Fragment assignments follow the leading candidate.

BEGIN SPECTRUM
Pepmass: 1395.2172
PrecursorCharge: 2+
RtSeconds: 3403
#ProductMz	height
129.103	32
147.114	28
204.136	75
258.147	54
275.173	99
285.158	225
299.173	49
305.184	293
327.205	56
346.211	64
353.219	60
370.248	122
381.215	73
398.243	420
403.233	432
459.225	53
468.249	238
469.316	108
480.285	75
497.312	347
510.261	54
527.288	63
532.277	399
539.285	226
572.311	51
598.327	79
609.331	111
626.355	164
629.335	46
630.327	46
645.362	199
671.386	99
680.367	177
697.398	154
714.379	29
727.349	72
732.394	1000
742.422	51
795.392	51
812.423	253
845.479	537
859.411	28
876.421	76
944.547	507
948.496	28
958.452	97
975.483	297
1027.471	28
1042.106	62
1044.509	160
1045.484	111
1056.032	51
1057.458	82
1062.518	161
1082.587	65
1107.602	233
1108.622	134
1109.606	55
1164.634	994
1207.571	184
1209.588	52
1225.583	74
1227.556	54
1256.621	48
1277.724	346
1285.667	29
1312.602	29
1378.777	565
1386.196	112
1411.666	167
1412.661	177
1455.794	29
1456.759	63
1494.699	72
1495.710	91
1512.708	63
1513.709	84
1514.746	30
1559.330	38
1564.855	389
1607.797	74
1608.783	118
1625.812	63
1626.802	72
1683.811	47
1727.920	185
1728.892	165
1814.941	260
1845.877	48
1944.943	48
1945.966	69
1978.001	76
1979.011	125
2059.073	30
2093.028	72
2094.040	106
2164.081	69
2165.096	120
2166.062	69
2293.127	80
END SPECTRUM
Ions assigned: 732.39: y7, 1164.63: y11, 1378.78: y13, 845.48: y8, 944.55: y9, 403.23: y4, 398.24: b4, 532.28: y5, 1564.86: y14, 497.31: b5, 1277.72: y12, 975.48: b9, 1814.94: y16, 812.42: b8, 1107.60: y10, 285.16: b3, 645.36: y6, 1727.92: y15, 1207.57: b11-18, 680.37: b7-17, 1412.66: b12 iso1, 1411.67: b12, 626.36: b6, 1062.52: b10, 1044.51: b10-18, 697.40: b7, 1979.01: y17 iso1, 370.25: a4, 2165.10: y19 iso1, 1608.78: b14-17, 1386.20: parent-18^2+, 609.33: b6-17, 1045.48: b10-17, 469.32: a5, 2094.04: y18 iso1, 275.17: y2, 958.45: b9-17, 1495.71: b13-18 iso1, 1513.71: b13 iso1, 2293.13: y20, 1978.00: y17, 480.29: b5-17, 1225.58: b11, 1607.80: b14-18, 381.22: b4-17, 2093.03: y18, 1626.80: b14 iso1, 1494.70: b13-18, 2164.08: y19, 346.21: y3, 1512.71: b13, 1625.81: b14, 327.21: int(NLV), 258.15: y2-17, 795.39: b8-17, 299.17: int(ANL), 1845.88: b16, 1944.94: b17, 129.10: y1-18, 714.38: y7-18, 147.11: y1
Top hit: VANLVEADYSYWTLGYVISLEGAQK (very high)
Molecular formula: C129H193N29O40; Calculated mass: 2788.3960 Da; Mass error: +8.6 ppm; Matched intensity: 80%; From protein: Procollagen galactosyltransferase 2 (COLGALT2, Q8IYK4); Species: Homo sapiens

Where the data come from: The sample was prepared from Homo sapiens. The spectra were recorded with HCD fragmentation.